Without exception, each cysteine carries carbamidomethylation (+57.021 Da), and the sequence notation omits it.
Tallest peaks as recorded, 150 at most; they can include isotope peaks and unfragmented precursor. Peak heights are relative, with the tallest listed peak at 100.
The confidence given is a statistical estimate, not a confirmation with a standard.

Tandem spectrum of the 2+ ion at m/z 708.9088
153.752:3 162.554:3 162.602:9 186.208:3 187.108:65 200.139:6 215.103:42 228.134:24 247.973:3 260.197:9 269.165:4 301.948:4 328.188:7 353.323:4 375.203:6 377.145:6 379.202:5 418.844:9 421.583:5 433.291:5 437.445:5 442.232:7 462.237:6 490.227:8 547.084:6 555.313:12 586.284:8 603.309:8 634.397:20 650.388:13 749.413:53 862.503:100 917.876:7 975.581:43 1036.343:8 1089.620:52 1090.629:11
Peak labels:
260.197  y2 +IK
634.397  y5 +NFL
749.413  y6 +D
862.503  y7 +L
975.581  y8 +L
1089.620  y9 +N
215.103  b2 +DV
328.188  b3 +L
442.232  b4 +N
555.313  b5 +L
650.388  b6-H2O
187.108  a2
200.139  int(LN-CO)
228.134  int(LN)
375.203  int(NFL)
377.145  int(DNF)
490.227  int(LDNF)
1090.629  y9 iso1
Match: DVLNLLDNFLIK (confident, 99%)
Modifications: none | Chemical formula: C66H109N15O19 | Theoretical neutral mass: 1415.8024 Da | Error: +0.4 ppm | Bond coverage: 7 of 11 | Measured neutral mass: 1415.803 Da | Order taken from the database: D1-V2, N8-L10, I11-K12

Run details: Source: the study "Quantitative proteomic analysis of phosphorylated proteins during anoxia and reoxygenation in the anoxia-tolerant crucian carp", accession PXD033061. The sample was prepared from Carassius carassius. Sample conditions: material: brain; extract: phosphopeptides (TiO2 enrichment). Peptides were generated by digestion with trypsin. Tandem mass spectra were obtained on Q Exactive.